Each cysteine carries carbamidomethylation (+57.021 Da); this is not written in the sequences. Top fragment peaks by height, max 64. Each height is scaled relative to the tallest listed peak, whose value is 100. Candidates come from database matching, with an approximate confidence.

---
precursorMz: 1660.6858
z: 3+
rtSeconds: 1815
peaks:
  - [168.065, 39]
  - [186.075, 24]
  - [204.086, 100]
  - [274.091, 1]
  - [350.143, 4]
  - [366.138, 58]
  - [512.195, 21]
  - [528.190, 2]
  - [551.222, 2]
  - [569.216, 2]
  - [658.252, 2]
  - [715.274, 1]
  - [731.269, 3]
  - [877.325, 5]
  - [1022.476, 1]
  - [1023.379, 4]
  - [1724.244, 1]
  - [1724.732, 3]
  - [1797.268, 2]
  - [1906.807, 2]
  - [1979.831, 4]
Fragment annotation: none made
Top hit: no confident match

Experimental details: The sample was digested using trypsin. Fragmentation | HCD.